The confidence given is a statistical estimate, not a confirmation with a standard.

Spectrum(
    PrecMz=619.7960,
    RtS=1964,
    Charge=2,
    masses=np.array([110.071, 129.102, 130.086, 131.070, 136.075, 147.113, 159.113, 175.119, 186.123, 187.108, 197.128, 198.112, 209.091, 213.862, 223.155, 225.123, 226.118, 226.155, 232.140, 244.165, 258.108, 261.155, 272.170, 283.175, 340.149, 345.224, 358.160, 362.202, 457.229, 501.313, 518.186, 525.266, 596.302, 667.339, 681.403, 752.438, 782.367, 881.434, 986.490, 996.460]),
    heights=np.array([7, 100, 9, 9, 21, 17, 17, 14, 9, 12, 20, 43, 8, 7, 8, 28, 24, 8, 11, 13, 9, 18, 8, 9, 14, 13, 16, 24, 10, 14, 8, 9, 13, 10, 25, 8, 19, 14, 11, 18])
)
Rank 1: K(glut)DVDAAYTNK
How sure: fairly high
Other contenders: none found
Elemental formula: C53H83N13O21
Calculated mass: 1237.5826 Da
Share of listed intensity explained: 49%
Taxon: Mus musculus
Measured neutral mass: 1237.577 Da
Order not fixed by the main ion series: none
What each peak is: y1-H2O at 129.102; y3 at 362.202; Y immonium at 136.075; y7 at 782.367; y2 at 261.155; y9 at 996.460; y1 at 147.113; b2 at 358.160; y8 at 881.434; b2-H2O at 340.149; y5 at 596.302; y6 at 667.339; b3 at 457.229; y1-NH3 at 130.086; int DAA at 258.108; y4 at 525.266

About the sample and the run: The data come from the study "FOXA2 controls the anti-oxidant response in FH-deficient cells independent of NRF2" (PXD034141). The sample was sourced from Mus musculus. The sample: strain: Fh1fl/fl cell line; material: cells; genotype: wild type (Fh1 floxed); time: 48 hours culture; extract: RIME immunoprecipitation, on-bead tryptic digest. Digestion enzyme: trypsin. The measurements used Q Exactive HF as the mass spectrometer and HCD for fragmentation.